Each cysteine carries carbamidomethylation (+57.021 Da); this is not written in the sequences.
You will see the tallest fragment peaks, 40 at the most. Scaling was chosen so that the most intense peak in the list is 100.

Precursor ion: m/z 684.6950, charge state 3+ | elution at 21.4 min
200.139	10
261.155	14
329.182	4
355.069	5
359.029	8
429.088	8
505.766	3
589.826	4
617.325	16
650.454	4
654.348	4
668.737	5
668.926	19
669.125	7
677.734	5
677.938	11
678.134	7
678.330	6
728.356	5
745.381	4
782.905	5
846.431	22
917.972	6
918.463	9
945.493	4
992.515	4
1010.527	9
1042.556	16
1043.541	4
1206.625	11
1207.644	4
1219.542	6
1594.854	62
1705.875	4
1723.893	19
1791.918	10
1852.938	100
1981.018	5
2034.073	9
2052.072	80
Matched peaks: 200.139 is b2, 261.155 is y2, 329.182 is b3, 505.766 is b9(2+), 617.325 is y6, 654.348 is b12(2+), 728.356 is y7-17, 745.381 is y7, 846.431 is y8, 917.972 is y17-18(2+), 918.463 is y17-17(2+), 945.493 is y9, 992.515 is b9-18, 1010.527 is b9, 1042.556 is y10, 1594.854 is y15, 1705.875 is y16-18, 1723.893 is y16, 1791.918 is b17, 1852.938 is y17, 1981.018 is y18, 2052.072 is parent
Putative peptide: AKEEPR[Methyl]PSTPVTQGALDNK, probability 0.45; alternatively AKEE[Methyl]PRPSTPVTQGALDNK, probability 0.40
The peaks do not settle the modification site.
Precursor neutral mass: 2051.063 Da

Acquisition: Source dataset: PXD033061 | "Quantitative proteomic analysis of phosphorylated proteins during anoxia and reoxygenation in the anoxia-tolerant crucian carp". Origin (species): Carassius carassius. Brain tissue lysed, acetone-precipitated, reduced, alkylated and trypsin-digested; phosphopeptides enriched on TiO2; nano-LC C18 50 cm, 180 min gradient; Q Exactive data-dependent top-10 HCD, label-free quantitation. Recorded for this sample: material: brain; extract: phosphopeptides (TiO2 enrichment). Protease: trypsin. Run on Q Exactive.